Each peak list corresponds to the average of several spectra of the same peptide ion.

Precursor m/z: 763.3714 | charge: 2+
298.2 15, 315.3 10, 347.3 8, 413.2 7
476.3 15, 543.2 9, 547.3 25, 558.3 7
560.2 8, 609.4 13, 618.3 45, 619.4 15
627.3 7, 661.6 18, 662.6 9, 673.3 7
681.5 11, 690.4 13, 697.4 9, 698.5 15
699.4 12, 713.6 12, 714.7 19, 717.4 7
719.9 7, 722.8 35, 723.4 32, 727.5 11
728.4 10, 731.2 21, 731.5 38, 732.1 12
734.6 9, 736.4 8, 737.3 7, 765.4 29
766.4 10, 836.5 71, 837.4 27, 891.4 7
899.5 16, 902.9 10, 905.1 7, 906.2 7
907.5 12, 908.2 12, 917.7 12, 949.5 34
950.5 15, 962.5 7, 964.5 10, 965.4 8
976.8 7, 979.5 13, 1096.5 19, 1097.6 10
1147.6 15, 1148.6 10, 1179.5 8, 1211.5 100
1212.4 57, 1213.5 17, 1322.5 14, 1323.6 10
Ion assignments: 347.3 is y3 +VTK, 476.3 is y4 +E, 547.3 is y5 +A, 618.3 is y6 +A, 765.4 is y7 +F, 836.5 is y8 +A, 949.5 is y9 +L, 1096.5 is y10 +M(ox), 1211.5 is y11 +D, 690.4 is b5, 979.5 is b8 +AFA, 1179.5 is b10 +AE, 298.2 is b2-17, 413.2 is b3-17, 560.2 is b4-17, 673.3 is b5-17, 891.4 is b7-17, 962.5 is b8-17, 619.4 is y6+i, 766.4 is y7+i, 837.4 is y8+i, 950.5 is y9+i, 1097.6 is y10+i, 1212.4 is y11+i
Candidate: WQDM(ox)LAFAAEVTK
Conf.: very strong, 99%
Mods: oxidation on M4
Formula: C69H104N16O21S
Intensity explained: 52%
Bonds covered: 9 of 12
Taxon: Escherichia coli
Order taken from the database: W1-Q2, V11-K13

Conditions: The origin of the sample is Escherichia coli. How were the ions fragmented? By CID. Low-resolution MS/MS; allow 0.5 m/z on fragment masses.